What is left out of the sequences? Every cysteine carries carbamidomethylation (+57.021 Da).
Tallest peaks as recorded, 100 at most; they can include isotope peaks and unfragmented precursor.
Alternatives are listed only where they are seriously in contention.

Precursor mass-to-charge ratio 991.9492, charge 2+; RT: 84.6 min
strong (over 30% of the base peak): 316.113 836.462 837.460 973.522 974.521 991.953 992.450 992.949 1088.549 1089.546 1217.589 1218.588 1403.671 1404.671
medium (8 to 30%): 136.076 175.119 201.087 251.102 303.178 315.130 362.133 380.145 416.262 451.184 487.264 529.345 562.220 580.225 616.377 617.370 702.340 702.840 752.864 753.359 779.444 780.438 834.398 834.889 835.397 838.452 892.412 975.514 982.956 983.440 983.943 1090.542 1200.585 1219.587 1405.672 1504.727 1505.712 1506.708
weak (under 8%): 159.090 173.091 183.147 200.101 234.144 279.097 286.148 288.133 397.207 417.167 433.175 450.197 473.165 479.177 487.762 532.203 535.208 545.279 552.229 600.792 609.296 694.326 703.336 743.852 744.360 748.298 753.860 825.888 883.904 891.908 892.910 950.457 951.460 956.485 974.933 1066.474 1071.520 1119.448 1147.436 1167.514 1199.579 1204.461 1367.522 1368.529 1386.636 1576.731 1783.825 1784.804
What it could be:
1. AQ(+0.98)DYTWEDHGYSLIQR	confident, 98%
Molecular formula: C88H123N23O30
Precursor mass error: +1.6 ppm
Matched intensity: 74%
Bonds covered: 14 of 15
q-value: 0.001
Protein match: Sestrin-2 (SESN2, P58004)
Protein positions: 339-354
Taxon: Homo sapiens
Observed mass: 1981.884 Da
Identified fragments: y8 = 973.522 | y7 = 836.462 | y8 13C = 974.521 | y10 13C = 1218.588 | y11 13C = 1404.671 | y10 = 1217.589 | y7 13C = 837.460 | y9 13C = 1089.546 | y9 = 1088.549 | parent²⁺ = 991.953 | b3 = 316.113 | y11 = 1403.671 | y11²⁺ 13C = 702.840 | y5 = 616.377 | y12²⁺ 13C = 753.359 | y11 13C2 = 1405.672 | parent-NH3²⁺ = 983.440 | y10 13C2 = 1219.587 | y6 = 779.444 | y11²⁺ = 702.340 | y12 = 1504.727 | y1 = 175.119 | y12²⁺ = 752.864 | b5 = 580.225 | y9 13C2 = 1090.542 | y13²⁺ = 834.398 | a4 = 451.184 | y2 = 303.178 | internal DYT = 380.145 | b5-H2O = 562.220 | b2 = 201.087 | parent-NH3²⁺ 13C = 983.943 | imm(Y) = 136.076 | y3 = 416.262 | internal YS = 251.102 | internal DYT-H2O = 362.133 | y8²⁺ = 487.264 | y10-H2O 13C = 1200.585 | y4 = 529.345 | b9 = 1147.436 | b6-H2O = 748.298 | y11²⁺ 13C2 = 703.336 | y13-NH3²⁺ = 825.888 | imm(W) = 159.090 | y14²⁺ = 891.908 | a2 = 173.091 | y10-H2O = 1199.579 | y12²⁺ 13C2 = 753.860 | internal TW = 288.133 | b11 = 1367.522 | y10²⁺ = 609.296 | b4 = 479.177 | internal DY = 279.097 | y12-H2O²⁺ 13C = 744.360 | b11 13C = 1368.529 | y11-NH3 = 1386.636 | y9-NH3 = 1071.520 | b10 = 1204.461 | internal TWED = 532.203 | y12-H2O²⁺ = 743.852 | y2-NH3 = 286.148 | y10-NH3²⁺ = 600.792 | a5 = 552.229 | y8²⁺ 13C = 487.762

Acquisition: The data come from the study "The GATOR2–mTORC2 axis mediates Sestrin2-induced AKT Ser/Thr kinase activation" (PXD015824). The sample is from Homo sapiens. Sample conditions: strain: HepG2; material: cell lysate; extract: anti-Flag pull-down; time: 24 h after adenovirus. Peptides were generated by digestion with trypsin. Instrument: Orbitrap Fusion, HCD.